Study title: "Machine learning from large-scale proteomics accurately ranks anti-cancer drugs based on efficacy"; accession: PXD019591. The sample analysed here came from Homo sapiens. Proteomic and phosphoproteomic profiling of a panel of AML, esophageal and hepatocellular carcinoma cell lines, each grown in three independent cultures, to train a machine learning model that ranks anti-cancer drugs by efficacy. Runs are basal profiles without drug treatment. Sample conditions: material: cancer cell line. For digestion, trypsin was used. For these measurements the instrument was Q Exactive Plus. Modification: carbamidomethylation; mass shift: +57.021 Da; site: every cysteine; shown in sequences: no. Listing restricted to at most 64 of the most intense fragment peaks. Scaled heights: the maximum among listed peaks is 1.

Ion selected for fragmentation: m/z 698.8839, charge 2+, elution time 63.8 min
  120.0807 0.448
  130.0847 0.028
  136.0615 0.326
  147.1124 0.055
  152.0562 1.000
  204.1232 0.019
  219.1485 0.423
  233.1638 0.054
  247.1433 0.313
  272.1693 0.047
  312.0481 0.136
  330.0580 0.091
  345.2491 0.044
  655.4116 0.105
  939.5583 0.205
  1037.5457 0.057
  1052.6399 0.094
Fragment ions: 147.1124 [y1], 345.2491 [y3], 1037.5457 [y9], 247.1433 [b2], 130.0847 [y1-NH3], 655.4116 [y6-H3PO4], 939.5583 [y9-H3PO4], 1052.6399 [y10-H3PO4], 219.1485 [a2], 120.0807 [imm. F]
Best hit: VFIGNLNT(+79.97)LVVK (0.90)
Monoisotopic mass: 1395.7527 Da; Precursor mass error: +0.4 ppm; Share of listed intensity explained: 51%; Cleavages seen: 4 of 11; Observed mass: 1395.753 Da; Residues whose order the peaks leave open: V1-F2, G4-L9